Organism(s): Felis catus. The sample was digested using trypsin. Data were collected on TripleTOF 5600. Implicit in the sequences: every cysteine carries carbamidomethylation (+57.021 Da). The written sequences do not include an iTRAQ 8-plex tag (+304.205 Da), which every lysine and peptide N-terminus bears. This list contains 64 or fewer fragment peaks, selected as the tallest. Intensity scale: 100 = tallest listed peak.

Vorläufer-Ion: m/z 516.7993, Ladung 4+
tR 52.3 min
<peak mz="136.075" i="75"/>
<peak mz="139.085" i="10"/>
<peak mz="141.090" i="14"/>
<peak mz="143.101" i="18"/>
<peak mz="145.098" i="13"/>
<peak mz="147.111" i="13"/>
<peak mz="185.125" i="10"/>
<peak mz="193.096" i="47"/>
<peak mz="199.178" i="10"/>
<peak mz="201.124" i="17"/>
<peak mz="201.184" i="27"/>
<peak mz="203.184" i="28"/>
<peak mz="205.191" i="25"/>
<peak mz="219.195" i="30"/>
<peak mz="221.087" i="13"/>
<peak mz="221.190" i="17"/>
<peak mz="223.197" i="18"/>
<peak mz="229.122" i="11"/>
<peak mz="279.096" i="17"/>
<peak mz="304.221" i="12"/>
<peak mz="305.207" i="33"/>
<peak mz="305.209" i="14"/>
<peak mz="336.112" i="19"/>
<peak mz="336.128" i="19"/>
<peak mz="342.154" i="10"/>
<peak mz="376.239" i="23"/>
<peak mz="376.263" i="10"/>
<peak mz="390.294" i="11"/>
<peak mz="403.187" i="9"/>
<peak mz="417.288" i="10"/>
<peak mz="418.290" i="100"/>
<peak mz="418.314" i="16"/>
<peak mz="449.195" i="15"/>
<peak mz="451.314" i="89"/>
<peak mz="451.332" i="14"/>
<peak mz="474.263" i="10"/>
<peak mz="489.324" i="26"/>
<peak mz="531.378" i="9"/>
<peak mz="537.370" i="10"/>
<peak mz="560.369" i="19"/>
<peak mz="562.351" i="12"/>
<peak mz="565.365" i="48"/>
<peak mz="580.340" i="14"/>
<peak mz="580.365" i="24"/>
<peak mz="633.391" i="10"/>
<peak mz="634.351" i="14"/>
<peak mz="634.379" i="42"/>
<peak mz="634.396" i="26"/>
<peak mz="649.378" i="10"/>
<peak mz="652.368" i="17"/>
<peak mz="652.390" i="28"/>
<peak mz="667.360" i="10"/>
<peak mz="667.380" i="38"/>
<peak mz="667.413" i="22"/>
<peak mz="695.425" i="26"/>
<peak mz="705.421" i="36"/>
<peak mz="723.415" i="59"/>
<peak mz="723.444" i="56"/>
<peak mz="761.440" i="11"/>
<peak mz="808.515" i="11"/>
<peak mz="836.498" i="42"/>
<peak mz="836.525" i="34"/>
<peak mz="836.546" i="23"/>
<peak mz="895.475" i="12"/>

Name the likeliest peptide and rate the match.
LFSALLGYDISEK
Reliability: 0.99

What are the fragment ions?
136.075: imm(Y), 201.124: internal-IS, 279.096: internal-YD, 305.209: intact tag, 390.294: a1, 418.290: b1, 451.314: y1, 537.370: a2, 562.351: y2-18, 565.365: b2, 580.365: y2, 634.379: b3-18, 649.378: y3-18, 652.390: b3, 667.380: y3, 705.421: b4-18, 723.444: b4, 808.515: a5, 836.525: b5